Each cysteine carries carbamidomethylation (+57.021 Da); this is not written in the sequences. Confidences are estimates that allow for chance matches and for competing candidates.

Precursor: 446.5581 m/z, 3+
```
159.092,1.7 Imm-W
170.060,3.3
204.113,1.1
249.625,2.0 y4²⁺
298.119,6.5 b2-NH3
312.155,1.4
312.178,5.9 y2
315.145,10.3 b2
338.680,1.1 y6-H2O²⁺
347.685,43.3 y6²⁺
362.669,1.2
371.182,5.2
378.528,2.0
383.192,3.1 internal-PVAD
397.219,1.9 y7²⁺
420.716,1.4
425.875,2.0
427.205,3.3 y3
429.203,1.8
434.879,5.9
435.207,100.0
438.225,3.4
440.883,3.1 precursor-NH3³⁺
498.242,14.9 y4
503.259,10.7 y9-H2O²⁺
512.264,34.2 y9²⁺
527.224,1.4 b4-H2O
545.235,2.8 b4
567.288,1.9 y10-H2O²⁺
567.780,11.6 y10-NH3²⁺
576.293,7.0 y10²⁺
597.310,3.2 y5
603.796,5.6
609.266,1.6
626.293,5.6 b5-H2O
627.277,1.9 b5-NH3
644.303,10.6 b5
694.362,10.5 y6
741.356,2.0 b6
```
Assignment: WQETVPVADHR
Confidence: very high
Elemental formula: C59H88N18O18; Calculated mass: 1336.6524 Da; Bond coverage: 8 of 10; Precursor neutral mass: 1336.652 Da

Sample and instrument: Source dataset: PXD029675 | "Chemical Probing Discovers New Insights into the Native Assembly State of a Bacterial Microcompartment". Organism of origin: Salmonella enterica subsp. enterica serovar Typhimurium str. LT2. Digestion enzyme: trypsin. Peptides were fragmented with CID and the spectra were recorded on Orbitrap Fusion Lumos.